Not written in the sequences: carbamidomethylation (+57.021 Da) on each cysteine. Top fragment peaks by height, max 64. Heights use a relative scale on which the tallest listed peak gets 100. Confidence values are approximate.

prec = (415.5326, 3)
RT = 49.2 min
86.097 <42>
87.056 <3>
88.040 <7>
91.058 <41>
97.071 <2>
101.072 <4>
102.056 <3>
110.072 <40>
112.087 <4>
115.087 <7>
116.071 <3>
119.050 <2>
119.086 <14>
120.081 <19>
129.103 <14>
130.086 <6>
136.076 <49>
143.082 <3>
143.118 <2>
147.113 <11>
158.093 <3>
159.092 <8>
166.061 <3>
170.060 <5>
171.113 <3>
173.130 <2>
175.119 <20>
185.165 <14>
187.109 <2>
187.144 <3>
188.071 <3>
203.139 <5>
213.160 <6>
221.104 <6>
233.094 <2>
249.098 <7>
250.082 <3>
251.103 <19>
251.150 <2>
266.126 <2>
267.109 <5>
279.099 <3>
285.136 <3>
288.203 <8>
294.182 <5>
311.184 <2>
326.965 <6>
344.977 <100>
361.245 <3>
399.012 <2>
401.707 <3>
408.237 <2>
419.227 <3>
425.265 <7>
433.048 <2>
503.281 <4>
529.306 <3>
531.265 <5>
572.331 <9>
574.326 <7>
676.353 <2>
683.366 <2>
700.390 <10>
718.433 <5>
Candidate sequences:
- DYEHQFHLR 0.99
PTMs: none | Theoretical neutral mass: 1243.5734 Da | Precursor error: +2.0 ppm | Bonds covered: 7 of 8 | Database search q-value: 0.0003 | From protein: Rab GTPase-binding effector protein 1 (RABEP1, Q15276) | Location: 127-135 | Order not fixed by the main ion series: D1-Y2
Interpreted peaks: immonium L/I 86.097, a1 88.040, immonium Q 101.072, immonium E 102.056, immonium H 110.072, immonium R-NH3 112.087, immonium F 120.081, immonium Y 136.076, y1-NH3 158.093, y1 175.119, int EH-H2O 249.098, a2 251.103, int HL 251.150, int HQ 266.126, int EH 267.109, b2 279.099, int FH 285.136, y2 288.203, y3-NH3 408.237, y6++ 419.227, y3 425.265, y4 572.331, y5-NH3 683.366, y5 700.390

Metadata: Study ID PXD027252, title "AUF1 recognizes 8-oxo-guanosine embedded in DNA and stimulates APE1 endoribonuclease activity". Sample origin: Homo sapiens. The proteins underwent trypsin digestion. Instrument used: Q Exactive. Fragmentation used: HCD.